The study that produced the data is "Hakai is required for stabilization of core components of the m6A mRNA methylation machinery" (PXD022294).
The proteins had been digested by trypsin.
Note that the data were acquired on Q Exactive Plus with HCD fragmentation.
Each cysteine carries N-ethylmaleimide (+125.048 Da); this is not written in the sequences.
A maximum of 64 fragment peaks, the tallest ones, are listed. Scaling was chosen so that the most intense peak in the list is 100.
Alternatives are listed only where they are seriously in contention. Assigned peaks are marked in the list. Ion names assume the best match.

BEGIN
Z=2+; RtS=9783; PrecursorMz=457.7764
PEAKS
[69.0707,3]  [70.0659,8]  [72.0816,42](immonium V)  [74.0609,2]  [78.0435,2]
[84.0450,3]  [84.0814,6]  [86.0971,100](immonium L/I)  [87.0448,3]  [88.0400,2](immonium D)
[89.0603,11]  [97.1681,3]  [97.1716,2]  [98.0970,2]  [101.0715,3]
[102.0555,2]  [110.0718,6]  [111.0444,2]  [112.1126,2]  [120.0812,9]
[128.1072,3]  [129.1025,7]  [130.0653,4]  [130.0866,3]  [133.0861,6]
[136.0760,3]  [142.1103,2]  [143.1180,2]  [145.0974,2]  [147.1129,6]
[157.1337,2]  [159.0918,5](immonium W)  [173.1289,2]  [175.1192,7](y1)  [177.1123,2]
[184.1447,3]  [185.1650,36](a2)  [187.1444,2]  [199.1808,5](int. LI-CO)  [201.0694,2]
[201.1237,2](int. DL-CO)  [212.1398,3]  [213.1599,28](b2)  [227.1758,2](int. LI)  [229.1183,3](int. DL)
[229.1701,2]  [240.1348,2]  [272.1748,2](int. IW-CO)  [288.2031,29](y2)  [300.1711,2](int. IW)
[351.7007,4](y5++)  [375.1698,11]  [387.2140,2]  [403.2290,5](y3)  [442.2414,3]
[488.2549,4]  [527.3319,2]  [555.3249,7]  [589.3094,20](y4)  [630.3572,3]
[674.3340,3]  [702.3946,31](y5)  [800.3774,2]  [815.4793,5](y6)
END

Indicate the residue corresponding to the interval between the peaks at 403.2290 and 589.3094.
Delta = 186.0804; match: tryptophan (W) (residue mass 186.0793).

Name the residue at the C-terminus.
Arginine, i.e. R.

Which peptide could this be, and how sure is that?
  VLIWDLR, 0.99

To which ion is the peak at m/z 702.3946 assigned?
m/z 702.3946 is assigned as y5, that is, the last 5 residues (IWDLR), charge 1+.

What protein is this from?
Mitotic checkpoint control protein (Bub3, O76523), residues 159 to 165.

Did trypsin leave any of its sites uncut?
No, none.

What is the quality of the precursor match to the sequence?
m/z calculated: 457.7765. Resulting error: -0.3 ppm.